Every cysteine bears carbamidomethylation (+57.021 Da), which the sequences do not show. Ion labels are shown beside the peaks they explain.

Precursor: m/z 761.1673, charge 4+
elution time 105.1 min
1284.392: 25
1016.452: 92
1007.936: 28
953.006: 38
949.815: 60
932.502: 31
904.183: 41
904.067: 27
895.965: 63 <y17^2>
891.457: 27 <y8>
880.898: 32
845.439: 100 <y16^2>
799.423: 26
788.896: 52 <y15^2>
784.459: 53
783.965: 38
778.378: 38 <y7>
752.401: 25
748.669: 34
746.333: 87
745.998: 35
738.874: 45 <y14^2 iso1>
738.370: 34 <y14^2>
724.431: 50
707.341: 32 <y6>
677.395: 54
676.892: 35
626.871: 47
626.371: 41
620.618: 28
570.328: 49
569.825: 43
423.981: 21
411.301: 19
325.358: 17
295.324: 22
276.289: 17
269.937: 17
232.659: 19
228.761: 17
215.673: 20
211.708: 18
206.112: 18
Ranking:
1) LGLQDAVSAIGILTITPSEASIIACDIATK, low, 60%
2) another sequence or form, low, 40%

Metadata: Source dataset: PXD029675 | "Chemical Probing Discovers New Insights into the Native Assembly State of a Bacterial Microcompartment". The analysed material came from Salmonella enterica subsp. enterica serovar Typhimurium str. LT2. Recorded for this sample: strain: LT2; treatment: DSSO cross-linker. Digestion: trypsin. Tandem mass spectra were obtained on Orbitrap Fusion Lumos by means of CID fragmentation.